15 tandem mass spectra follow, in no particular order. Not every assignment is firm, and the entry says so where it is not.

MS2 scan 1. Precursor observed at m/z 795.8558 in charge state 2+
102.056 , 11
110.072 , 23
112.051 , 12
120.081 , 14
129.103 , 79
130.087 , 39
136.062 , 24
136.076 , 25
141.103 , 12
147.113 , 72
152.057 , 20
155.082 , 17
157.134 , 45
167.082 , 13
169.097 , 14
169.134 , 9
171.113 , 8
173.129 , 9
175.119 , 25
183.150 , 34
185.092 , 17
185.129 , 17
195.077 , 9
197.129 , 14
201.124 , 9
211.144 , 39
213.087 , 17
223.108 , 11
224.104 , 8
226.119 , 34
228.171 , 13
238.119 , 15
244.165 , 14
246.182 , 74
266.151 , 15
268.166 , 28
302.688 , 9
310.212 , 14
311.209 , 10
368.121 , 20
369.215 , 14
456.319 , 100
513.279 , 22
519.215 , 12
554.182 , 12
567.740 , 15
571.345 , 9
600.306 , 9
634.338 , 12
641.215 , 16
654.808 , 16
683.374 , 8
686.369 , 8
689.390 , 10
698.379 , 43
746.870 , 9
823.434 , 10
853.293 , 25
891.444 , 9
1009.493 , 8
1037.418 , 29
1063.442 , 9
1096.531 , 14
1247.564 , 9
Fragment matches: y1 = 147.113, y2 = 246.182, y4 = 456.319, y5 = 571.345, y6 = 686.369, y7 = 823.434, y9 = 1009.493, y10 = 1096.531, b2 = 185.129, y1-H2O = 129.103, y1-NH3 = 130.087, y2-H2O = 228.171, y12-H3PO4(2+) = 654.808, b3-H3PO4 = 268.166, b10-H3PO4 = 1037.418, b10-H3PO4(2+) = 519.215, b11-H3PO4(2+) = 567.740, b12-H3PO4 = 1247.564, a2 = 157.134, p-H3PO4(2+) = 746.870, internal PI-CO = 183.150, internal DP-CO = 185.092, internal PI = 211.144, internal DP = 213.087, internal PIV = 310.212, internal HDD = 368.121, immonium E = 102.056, immonium H = 110.072
Candidates, best first:
1. ALT[+79.9663]ESGEHDDPIVK [0.98]
Mass error: -0.2 ppm
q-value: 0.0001

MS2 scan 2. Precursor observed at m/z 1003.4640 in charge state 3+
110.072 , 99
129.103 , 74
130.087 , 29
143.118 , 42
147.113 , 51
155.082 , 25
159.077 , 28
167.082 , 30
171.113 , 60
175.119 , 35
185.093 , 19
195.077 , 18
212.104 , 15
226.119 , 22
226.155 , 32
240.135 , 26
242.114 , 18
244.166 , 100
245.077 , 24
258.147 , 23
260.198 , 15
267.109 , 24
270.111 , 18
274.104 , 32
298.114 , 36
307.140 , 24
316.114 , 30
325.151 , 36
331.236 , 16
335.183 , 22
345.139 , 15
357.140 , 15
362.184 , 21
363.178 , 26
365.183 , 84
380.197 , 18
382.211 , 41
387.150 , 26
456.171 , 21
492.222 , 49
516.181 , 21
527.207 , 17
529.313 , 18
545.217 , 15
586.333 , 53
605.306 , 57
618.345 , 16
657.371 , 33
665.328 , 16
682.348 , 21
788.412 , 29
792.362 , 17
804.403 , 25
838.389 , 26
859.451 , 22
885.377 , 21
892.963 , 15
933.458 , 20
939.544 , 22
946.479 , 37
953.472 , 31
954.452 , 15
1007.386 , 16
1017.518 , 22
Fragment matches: y1 = 175.119, y5 = 529.313, y6 = 586.333, y7 = 657.371, y8 = 788.412, y9 = 859.451, y10 = 946.479, y11 = 1017.518, y18(2+) = 838.389, b3-H3PO4 = 298.114, b7-H3PO4 = 682.348
Candidates, best first:
1. NNS[+79.9663]ITGLIQQPSPGSSSDQASAMAGPSAVR [0.55]
2. NNSIT[+79.9663]GLIQQPSPGSSSDQASAMAGPSAVR [0.20]
3. NNSITGLIQQPS[+79.9663]PGSSSDQASAMAGPSAVR [0.15]
The doubt is over which residue is modified.

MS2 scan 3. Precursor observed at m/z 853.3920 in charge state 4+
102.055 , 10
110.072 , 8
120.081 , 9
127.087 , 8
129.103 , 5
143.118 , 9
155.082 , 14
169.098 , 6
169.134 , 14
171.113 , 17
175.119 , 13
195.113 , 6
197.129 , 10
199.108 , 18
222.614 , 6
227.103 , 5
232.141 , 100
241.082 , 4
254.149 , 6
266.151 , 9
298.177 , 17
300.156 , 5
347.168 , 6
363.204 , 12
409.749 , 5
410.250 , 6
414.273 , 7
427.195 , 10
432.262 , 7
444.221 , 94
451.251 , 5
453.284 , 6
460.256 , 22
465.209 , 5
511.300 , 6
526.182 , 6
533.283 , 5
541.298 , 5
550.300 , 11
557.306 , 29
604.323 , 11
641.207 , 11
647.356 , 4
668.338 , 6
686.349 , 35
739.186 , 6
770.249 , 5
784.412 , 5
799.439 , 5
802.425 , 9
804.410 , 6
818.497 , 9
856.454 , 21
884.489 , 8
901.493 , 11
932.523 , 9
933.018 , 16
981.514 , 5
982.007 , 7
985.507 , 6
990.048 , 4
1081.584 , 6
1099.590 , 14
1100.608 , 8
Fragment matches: y1 = 175.119, y2 = 232.141, y3 = 347.168, y4 = 444.221, y4(2+) = 222.614, y5 = 557.306, y6 = 686.349, y7 = 799.439, y8 = 856.454, y9 = 985.507, b2 = 199.108, b3 = 298.177, b9 = 901.493, b9(2+) = 451.251, b11 = 1099.590, b11(2+) = 550.300, b13(2+) = 647.356, y4-NH3 = 427.195, y6-H2O = 668.338, b10-NH3 = 981.514, b11-H2O = 1081.584, b11-H2O(2+) = 541.298, a2 = 171.113, internal AP = 169.098, internal PV-CO = 169.134, internal PP = 195.113, internal PV = 197.129, internal PE = 227.103, internal PPA = 266.151, internal EGI = 300.156, internal PPPA = 363.204, internal PPPPA = 460.256, internal PVAQH = 533.283, internal PVAQHA = 604.323, internal PES[+79.9663]DDD = 739.186, immonium E = 102.055, immonium H = 110.072
Candidates, best first:
1. TPVPVAQHAPTPPPPAPES[+79.9663]DDDEEGIEIPDGR [0.85]
Mass error: +1.1 ppm
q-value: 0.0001

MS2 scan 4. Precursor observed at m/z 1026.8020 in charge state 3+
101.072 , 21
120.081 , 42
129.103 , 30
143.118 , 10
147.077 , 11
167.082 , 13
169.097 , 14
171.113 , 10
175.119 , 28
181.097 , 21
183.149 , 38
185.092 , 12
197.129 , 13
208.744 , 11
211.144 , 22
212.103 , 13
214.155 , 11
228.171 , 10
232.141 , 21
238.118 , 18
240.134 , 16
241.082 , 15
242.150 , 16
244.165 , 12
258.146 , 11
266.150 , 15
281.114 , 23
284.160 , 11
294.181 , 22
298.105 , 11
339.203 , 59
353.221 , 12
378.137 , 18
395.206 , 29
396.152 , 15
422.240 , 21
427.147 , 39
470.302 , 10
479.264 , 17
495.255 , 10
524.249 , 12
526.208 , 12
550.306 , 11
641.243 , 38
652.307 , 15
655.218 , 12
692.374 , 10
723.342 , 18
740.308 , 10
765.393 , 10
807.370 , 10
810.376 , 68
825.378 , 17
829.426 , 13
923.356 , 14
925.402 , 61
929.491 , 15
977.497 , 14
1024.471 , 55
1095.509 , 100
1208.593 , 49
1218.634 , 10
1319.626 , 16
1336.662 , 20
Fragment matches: y1 = 175.119, y2 = 232.141, y3 = 395.206, y4 = 524.249, y5 = 652.307, y6 = 723.342, y7 = 810.376, y8 = 925.402, y9 = 1024.471, y10 = 1095.509, y11 = 1208.593, y12 = 1336.662, y12-NH3 = 1319.626, b8-NH3 = 923.356, a1 = 101.072, internal SVA-H2O = 240.134, internal SVA = 258.146, internal PSV-H2O = 266.150, internal PSV = 284.160, internal PLQ = 339.203
Candidates, best first:
1. QNS[+79.9663]TATKEPSVAGT[+79.9663]PLQIAVDSAQEYGR [0.35]
2. QNST[+79.9663]ATKEPSVAGT[+79.9663]PLQIAVDSAQEYGR [0.20]
3. QNSTAT[+79.9663]KEPSVAGT[+79.9663]PLQIAVDSAQEYGR [0.10]
4. QNS[+79.9663]TATKEPS[+79.9663]VAGTPLQIAVDSAQEYGR [0.10]
The doubt is over which residue is modified.

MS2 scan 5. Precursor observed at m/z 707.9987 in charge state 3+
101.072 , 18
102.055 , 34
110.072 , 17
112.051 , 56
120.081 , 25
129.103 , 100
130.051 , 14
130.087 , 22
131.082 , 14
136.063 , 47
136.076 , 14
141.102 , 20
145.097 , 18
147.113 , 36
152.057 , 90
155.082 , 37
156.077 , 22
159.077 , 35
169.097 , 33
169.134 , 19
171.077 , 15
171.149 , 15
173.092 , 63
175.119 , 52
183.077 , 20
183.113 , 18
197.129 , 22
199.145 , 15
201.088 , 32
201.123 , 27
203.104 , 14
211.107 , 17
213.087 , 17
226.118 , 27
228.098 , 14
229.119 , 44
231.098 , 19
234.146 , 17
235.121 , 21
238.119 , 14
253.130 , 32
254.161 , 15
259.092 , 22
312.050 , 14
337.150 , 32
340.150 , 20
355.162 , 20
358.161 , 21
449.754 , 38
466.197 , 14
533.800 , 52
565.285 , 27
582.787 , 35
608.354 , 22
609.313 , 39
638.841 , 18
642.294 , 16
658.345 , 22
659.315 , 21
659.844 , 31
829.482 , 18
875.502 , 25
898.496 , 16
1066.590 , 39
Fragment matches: y1 = 147.113, y2 = 234.146, y8 = 829.482, y11(2+) = 582.787, b2 = 201.088, y1-H2O = 129.103, y1-NH3 = 130.087, y9-H3PO4 = 898.496, y9-H3PO4(2+) = 449.754, y11-H3PO4 = 1066.590, y11-H3PO4(2+) = 533.800, b2-H2O = 183.077, b4-H2O = 355.162, a1 = 102.055, a2 = 173.092, internal EEV-H2O = 340.150, internal EEV = 358.161
Candidates, best first:
1. EAATEEVEVPAS[+79.9663]PVKEAASK [0.90]
Mass error: -6.4 ppm
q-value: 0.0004

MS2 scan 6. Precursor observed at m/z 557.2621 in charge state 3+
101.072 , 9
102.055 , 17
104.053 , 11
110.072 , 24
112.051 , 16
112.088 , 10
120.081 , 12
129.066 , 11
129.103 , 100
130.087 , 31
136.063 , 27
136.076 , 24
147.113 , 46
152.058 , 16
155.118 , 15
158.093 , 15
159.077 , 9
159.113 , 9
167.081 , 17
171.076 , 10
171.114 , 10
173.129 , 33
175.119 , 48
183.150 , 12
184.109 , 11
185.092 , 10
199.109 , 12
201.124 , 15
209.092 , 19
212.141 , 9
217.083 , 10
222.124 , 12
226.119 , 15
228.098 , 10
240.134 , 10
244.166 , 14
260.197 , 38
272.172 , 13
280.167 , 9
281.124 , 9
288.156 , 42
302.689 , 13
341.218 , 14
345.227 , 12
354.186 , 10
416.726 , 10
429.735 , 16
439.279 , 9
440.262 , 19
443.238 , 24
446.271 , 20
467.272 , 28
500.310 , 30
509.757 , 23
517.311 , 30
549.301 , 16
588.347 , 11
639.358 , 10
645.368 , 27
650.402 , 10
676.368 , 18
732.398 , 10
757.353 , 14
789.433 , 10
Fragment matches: y1 = 175.119, y3 = 345.227, y4 = 446.271, y5 = 517.311, y6 = 588.347, y7 = 645.368, y8 = 732.398, y9 = 789.433, y11(2+) = 509.757, y1-NH3 = 158.093, b4-H3PO4 = 354.186, b5-H3PO4 = 467.272, immonium R-NH3 = 112.088
Candidates, best first:
1. ARGS[+79.9663]ISNDGSGAATGIR [0.80]
2. ARGSIS[+79.9663]NDGSGAATGIR [0.15]
The doubt is over which residue is modified.

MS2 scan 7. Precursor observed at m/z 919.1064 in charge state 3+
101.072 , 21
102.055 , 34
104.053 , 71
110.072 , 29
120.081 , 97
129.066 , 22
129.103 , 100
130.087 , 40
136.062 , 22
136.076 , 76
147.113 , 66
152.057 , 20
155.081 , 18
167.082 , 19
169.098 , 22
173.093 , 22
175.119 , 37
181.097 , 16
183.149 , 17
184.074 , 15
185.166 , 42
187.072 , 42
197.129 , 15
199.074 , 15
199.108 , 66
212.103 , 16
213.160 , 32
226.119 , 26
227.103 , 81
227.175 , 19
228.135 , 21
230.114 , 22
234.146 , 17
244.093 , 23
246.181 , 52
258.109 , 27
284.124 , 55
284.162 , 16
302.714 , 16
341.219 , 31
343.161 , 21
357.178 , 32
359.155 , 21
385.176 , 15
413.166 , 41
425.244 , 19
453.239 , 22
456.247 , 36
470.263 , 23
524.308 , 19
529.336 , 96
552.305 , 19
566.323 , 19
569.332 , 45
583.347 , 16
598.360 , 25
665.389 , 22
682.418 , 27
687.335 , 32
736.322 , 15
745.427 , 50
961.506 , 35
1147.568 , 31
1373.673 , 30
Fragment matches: y1 = 147.113, y2 = 246.181, y5 = 529.336, y13(2+) = 736.322, b2 = 213.160, b4 = 456.247, b5 = 569.332, b6 = 682.418, y1-H2O = 129.103, y1-NH3 = 130.087, y6-H3PO4 = 598.360, y7-H3PO4 = 745.427, y9-H3PO4 = 961.506, y11-H3PO4 = 1147.568, y13-H3PO4 = 1373.673, y13-H3PO4(2+) = 687.335, b5-NH3 = 552.305, b6-NH3 = 665.389, a2 = 185.166, internal AG-CO = 101.072, internal AG = 129.066, internal TA-H2O = 155.081, internal TA = 173.093, internal GE = 187.072, internal PE-CO = 199.108, internal TAG-H2O = 212.103, internal PE = 227.103, internal LL = 227.175, internal NL = 228.135, internal TAG = 230.114, internal EN = 244.093, internal AGE = 258.109, internal PEG = 284.124, internal PSV = 284.162, internal NLL = 341.219, internal VEN = 343.161, internal ENL = 357.178, internal TAGE = 359.155, internal PEGE = 413.166, internal ENLL = 470.263, immonium E = 102.055, immonium M = 104.053, immonium F = 120.081
Candidates, best first:
1. IVENLLLTAGEMPEGESEFS[+79.9663]PSVVK [0.99]
Mass error: -3.7 ppm
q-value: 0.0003

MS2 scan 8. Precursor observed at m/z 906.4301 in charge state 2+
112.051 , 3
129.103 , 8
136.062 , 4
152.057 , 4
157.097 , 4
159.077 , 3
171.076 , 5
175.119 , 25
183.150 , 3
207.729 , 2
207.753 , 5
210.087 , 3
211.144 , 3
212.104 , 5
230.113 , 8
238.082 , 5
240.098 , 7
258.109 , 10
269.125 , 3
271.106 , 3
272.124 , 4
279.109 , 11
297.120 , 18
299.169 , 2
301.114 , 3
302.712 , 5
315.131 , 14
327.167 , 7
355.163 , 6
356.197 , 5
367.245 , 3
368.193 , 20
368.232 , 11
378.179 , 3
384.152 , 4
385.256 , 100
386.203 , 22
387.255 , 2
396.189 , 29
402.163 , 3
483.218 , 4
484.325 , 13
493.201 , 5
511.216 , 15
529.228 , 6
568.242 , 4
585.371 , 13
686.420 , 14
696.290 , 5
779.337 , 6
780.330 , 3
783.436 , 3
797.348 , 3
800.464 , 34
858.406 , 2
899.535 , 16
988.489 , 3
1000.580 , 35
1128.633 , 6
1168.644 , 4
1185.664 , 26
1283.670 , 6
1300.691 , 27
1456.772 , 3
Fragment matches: y1 = 175.119, y3 = 385.256, y4 = 484.325, y5 = 585.371, y6 = 686.420, y7 = 800.464, y8 = 899.535, y9 = 1000.580, y10 = 1128.633, y11 = 1185.664, y12 = 1300.691, y14 = 1456.772, y3-H2O = 367.245, y3-NH3 = 368.232, y7-NH3 = 783.436, y11-NH3 = 1168.644, y12-NH3 = 1283.670, b3-H3PO4 = 258.109, b4-H3PO4 = 315.131, b6-H3PO4 = 529.228, internal GV-CO = 129.103, internal GV = 157.097, internal TG = 159.077, internal PI-CO = 183.150, internal PI = 211.144, internal QT-H2O = 212.104, internal QT = 230.113, internal GVD = 272.124, internal DGQ = 301.114, internal GQTV = 386.203, internal DGQT = 402.163
Candidates, best first:
1. SS[+79.9663]TGVDGQTVNTTVPIR [0.45]
2. SST[+79.9663]GVDGQTVNTTVPIR [0.35]
3. S[+79.9663]STGVDGQTVNTTVPIR [0.20]
The doubt is over which residue is modified.

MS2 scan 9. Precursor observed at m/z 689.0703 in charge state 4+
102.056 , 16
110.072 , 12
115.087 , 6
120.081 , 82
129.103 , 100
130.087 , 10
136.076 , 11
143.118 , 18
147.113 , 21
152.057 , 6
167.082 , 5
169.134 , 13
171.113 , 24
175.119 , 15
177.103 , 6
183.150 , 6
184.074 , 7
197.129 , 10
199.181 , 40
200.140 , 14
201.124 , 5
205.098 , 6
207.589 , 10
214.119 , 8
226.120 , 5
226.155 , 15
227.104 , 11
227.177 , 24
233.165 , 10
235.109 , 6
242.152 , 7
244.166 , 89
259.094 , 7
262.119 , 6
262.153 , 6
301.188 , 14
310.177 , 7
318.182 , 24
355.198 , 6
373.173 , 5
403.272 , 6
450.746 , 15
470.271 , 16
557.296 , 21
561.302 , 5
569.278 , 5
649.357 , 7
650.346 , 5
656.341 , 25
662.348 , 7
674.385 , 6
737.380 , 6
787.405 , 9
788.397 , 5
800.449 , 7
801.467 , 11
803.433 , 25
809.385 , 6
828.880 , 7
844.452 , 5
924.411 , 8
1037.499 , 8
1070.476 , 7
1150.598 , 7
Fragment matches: y1 = 147.113, y2 = 244.166, y5 = 557.296, b2 = 171.113, b3 = 318.182, b6 = 674.385, b7 = 803.433, b8(2+) = 450.746, y1-H2O = 129.103, y1-NH3 = 130.087, y2-H2O = 226.155, y3-H2O = 355.198, y7-CH4SO = 737.380, y10-H3PO4 = 1070.476, y15-H3PO4(2+) = 828.880, a2 = 143.118, internal KDE = 373.173, immonium E = 102.056, immonium F = 120.081
Candidates, best first:
1. LGFIKDEPVEEAKEAES[+79.9663]PM[+15.9949]SPEPK [0.90]
Mass error: -1.2 ppm
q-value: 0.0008

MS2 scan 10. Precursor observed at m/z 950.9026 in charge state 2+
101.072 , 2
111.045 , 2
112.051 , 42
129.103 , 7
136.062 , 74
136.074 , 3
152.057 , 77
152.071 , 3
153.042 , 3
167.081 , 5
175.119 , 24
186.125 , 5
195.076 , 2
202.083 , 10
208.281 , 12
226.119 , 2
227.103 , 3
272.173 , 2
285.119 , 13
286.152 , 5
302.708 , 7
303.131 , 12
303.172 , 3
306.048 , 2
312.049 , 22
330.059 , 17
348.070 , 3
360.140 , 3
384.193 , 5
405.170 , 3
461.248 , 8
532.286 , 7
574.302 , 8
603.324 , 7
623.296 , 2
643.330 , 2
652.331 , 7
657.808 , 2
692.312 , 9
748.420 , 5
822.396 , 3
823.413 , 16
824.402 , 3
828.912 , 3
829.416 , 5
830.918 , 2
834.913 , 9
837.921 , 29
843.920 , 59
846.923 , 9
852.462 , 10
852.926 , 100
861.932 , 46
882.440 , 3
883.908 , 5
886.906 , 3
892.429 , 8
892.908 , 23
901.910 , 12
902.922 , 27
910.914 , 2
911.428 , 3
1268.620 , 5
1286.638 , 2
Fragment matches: y1 = 175.119, y4 = 461.248, y5 = 532.286, y6 = 603.324, y8 = 823.413, y11(2+) = 623.296, b2 = 202.083, b3 = 303.131, y2-NH3 = 286.152, y9-H3PO4 = 892.429, y11-H3PO4(2+) = 574.302, y12-H3PO4(2+) = 657.808, b3-H2O = 285.119, b4-H2O = 384.193, p-H3PO4(2+) = 901.910, immonium Q = 101.072, immonium Y = 136.074
Candidates, best first:
1. SNTVSS[+79.9663]VRS[+79.9663]GYAASAQR [0.90]
2. SNTVS[+79.9663]SVRS[+79.9663]GYAASAQR [0.05]
The doubt is over which residue is modified.
Mass error: +1.5 ppm

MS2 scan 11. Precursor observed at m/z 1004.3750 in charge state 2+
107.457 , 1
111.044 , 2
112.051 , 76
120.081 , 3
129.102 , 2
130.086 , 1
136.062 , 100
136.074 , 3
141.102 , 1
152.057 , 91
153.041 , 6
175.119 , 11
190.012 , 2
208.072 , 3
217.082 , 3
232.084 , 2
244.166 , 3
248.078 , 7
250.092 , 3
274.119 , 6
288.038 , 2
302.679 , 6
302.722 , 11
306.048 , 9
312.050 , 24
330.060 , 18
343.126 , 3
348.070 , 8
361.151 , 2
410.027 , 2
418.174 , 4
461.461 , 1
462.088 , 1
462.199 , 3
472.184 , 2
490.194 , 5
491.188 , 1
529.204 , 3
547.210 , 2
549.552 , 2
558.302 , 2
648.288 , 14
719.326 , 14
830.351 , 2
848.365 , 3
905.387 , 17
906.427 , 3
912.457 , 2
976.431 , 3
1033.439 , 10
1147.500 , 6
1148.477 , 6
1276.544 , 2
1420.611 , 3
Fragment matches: y1 = 175.119, y5 = 648.288, y6 = 719.326, y7 = 848.365, y8 = 905.387, y9 = 976.431, y10 = 1033.439, y11 = 1147.500, y12 = 1276.544, y14 = 1420.611, b2 = 217.082, y7-H2O = 830.351, b4-H3PO4 = 343.126, b5-H3PO4 = 490.194, b6-H3PO4 = 547.210, immonium F = 120.081
Candidates, best first:
1. TDS[+79.9663]GFGSENGAGEAGC[+57.0215]QQR [0.75]
2. TDSGFGS[+79.9663]ENGAGEAGC[+57.0215]QQR [0.15]
3. T[+79.9663]DSGFGSENGAGEAGC[+57.0215]QQR [0.05]
The doubt is over which residue is modified.

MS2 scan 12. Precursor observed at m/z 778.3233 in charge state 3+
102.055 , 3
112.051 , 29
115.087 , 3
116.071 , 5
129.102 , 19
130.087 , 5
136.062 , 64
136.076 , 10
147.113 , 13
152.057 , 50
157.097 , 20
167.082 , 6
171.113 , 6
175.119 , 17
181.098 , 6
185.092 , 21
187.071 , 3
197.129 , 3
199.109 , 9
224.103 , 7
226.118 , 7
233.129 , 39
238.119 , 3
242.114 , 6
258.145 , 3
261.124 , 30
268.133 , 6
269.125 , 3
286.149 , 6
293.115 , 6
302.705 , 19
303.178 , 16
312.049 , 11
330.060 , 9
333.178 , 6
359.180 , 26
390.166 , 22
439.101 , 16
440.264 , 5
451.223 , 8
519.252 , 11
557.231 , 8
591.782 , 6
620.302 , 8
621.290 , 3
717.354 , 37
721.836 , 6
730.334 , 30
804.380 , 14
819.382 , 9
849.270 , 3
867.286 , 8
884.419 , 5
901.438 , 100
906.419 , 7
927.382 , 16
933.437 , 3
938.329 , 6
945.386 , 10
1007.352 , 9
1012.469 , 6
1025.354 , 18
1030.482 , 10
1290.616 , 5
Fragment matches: y1 = 175.119, y2 = 303.178, y4 = 519.252, y5 = 620.302, y6 = 717.354, y6(2+) = 359.180, y7 = 804.380, y8 = 901.438, y8(2+) = 451.223, y9 = 1030.482, b2 = 286.149, y8-NH3 = 884.419, y9-H2O = 1012.469, b2-NH3 = 269.125, b5-H3PO4 = 557.231, b7-H2O = 867.286, b8-H2O = 938.329, b9-H3PO4 = 945.386, b9-H2O = 1025.354, a1 = 102.055, internal PYE = 390.166, immonium Y = 136.076
Candidates, best first:
1. ERSS[+79.9663]DETASPYEPSPTSEQR [0.50]
2. ERS[+79.9663]SDETASPYEPSPTSEQR [0.45]
3. ERSSDET[+79.9663]ASPYEPSPTSEQR [0.05]
The doubt is over which residue is modified.

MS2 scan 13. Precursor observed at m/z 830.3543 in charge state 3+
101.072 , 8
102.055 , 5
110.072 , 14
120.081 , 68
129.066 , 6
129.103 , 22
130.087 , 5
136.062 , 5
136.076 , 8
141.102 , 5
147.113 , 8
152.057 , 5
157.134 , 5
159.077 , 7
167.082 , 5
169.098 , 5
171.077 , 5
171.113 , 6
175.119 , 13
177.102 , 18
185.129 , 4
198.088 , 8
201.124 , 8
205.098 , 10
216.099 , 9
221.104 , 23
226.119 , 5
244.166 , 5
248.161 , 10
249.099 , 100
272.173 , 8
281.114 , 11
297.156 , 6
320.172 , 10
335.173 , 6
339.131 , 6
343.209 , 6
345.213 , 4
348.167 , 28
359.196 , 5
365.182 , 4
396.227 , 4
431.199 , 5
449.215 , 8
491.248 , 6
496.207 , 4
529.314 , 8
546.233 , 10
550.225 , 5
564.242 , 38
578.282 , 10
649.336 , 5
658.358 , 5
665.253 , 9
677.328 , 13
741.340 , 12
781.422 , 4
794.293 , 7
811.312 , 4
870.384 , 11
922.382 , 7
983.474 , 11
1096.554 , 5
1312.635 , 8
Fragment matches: y2 = 281.114, y5 = 496.207, b2 = 320.172, b4 = 550.225, b5 = 665.253, b6 = 794.293, b7 = 922.382, b9-NH3(2+) = 546.233, internal GTG-H2O = 198.088, internal GTG = 216.099, immonium Q = 101.072, immonium E = 102.055, immonium F = 120.081, immonium Y = 136.076
Candidates, best first:
1. RYDDDEKSVSTAFAS[+79.9663]QIGTGFD [0.55]
2. RYDDDEKSVS[+79.9663]TAFASQIGTGFD [0.10]
3. RYDDDEKSVST[+79.9663]AFASQIGTGFD [0.10]
4. RYDDDEKSVSTAFASQIGT[+79.9663]GFD [0.05]
The doubt is over which residue is modified.

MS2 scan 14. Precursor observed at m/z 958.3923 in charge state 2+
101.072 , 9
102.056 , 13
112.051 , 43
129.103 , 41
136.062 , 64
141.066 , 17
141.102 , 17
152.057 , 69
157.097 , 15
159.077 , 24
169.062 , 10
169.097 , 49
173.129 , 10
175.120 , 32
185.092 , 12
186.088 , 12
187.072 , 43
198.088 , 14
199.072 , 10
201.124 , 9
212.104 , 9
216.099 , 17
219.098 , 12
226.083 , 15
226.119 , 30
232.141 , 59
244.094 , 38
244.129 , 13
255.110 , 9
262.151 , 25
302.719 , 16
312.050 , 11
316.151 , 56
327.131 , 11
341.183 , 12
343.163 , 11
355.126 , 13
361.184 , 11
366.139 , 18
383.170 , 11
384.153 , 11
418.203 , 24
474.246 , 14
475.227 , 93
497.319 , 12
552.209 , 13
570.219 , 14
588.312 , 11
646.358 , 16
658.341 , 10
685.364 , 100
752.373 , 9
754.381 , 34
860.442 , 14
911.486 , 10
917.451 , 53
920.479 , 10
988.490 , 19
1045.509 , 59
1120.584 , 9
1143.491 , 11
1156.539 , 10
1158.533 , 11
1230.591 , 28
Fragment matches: y1 = 175.120, y2 = 232.141, y3 = 361.184, y4 = 418.203, y5 = 475.227, y6 = 588.312, y7 = 685.364, y11 = 1143.491, b2 = 187.072, b3 = 244.094, y8-H3PO4 = 754.381, y9-H3PO4 = 917.451, y10-H3PO4 = 988.490, y11-H3PO4 = 1045.509, y13-H3PO4 = 1230.591, b2-H2O = 169.062, b3-H2O = 226.083, b4-H2O = 355.126, b7-H2O = 570.219, a2 = 159.077, a3 = 216.099, internal GQ = 186.088, immonium Q = 101.072, immonium E = 102.056
Candidates, best first:
1. GEGEGGTGQGAYS[+79.9663]PLGGEGR [0.99]
Mass error: -2.3 ppm

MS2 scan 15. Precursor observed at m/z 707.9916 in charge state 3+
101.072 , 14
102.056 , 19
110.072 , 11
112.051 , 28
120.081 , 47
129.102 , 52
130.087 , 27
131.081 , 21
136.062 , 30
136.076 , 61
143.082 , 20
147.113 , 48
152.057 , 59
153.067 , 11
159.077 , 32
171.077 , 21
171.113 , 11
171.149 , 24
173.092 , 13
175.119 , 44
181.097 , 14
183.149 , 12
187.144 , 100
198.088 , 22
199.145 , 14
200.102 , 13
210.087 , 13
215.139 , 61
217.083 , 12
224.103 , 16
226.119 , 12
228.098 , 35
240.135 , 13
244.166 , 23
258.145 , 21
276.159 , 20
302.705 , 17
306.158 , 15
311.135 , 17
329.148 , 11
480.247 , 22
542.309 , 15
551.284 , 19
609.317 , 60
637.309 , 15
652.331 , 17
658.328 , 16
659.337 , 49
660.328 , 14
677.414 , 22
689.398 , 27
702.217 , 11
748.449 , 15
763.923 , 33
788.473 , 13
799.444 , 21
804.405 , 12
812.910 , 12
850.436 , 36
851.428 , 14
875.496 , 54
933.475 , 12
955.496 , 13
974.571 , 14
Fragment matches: y1 = 147.113, y2 = 276.159, y4 = 480.247, y5 = 551.284, y6 = 652.331, y8 = 850.436, y15(2+) = 812.910, b2 = 159.077, y1-H2O = 129.102, y1-NH3 = 130.087, y2-H2O = 258.145, y9-H3PO4 = 933.475, y15-H3PO4(2+) = 763.923, y15-NH3(2+) = 804.405, y16-H3PO4(2+) = 799.444, b3-H3PO4 = 228.098, b4-H3PO4 = 329.148, a2 = 131.081, immonium E = 102.056, immonium F = 120.081
Candidates, best first:
1. TGS[+79.9663]TAGGRPIIT[+79.9663]PTTAGFEK [0.80]
2. TGST[+79.9663]AGGRPIIT[+79.9663]PTTAGFEK [0.15]
The doubt is over which residue is modified.

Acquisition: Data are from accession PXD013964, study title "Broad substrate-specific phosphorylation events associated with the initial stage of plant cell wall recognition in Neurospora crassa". The sample under study is from Neurospora crassa. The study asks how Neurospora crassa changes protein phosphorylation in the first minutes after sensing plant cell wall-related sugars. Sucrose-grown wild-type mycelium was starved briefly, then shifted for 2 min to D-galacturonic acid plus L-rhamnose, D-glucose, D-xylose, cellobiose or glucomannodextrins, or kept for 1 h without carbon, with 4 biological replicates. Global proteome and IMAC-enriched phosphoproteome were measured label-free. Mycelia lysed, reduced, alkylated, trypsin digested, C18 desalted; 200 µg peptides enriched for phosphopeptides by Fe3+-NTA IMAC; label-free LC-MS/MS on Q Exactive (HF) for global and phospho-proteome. Protease used: trypsin.